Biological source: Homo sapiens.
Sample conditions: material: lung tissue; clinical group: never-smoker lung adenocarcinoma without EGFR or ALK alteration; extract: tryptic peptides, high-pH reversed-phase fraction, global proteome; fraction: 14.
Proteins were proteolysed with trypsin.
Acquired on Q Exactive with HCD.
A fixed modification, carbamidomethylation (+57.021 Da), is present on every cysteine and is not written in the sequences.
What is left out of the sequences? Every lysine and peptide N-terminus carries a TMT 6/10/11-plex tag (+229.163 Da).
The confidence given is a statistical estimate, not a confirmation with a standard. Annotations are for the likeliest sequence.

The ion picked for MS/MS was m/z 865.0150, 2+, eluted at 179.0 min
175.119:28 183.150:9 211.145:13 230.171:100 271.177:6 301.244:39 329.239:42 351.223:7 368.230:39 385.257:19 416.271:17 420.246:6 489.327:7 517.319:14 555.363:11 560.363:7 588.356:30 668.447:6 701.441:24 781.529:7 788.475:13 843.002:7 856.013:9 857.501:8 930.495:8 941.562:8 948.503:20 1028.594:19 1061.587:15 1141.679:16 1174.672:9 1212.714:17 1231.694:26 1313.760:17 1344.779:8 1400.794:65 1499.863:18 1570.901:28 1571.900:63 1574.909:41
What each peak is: 230.17 tag ion, 1400.79 y13, 329.24 b1, 301.24 a1, 368.23 y3-NH3, 588.36 b4, 175.12 y1, 1231.69 b10, 701.44 b5, 948.50 b7, 1028.59 y9, 385.26 y3, 1212.71 y11, 1313.76 y12, 416.27 b2, 1141.68 y10, 1061.59 b8, 517.32 b3, 788.48 b6, 211.15 LP internal, 555.36 y5, 1174.67 b9, 183.15 LP-CO internal, 856.01 precursor-H2O++, 941.56 y8, 930.50 b7-H2O, 1344.78 b11, 489.33 a3, 560.36 a4, 781.53 y7, 668.45 y6, 271.18 y2-NH3
Suggested sequence: VSTALSCLLGLPLR [99%]
PTMs: only the fixed ones
Calculated mass: 1728.0171 Da
Mass error: -0.9 ppm
Bonds covered: 12 of 13
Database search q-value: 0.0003
Protein match: RNA 3'-terminal phosphate cyclase (RTCA, O00442)
Neutral mass: 1728.015 Da
Order not fixed by the main ion series: P12-L13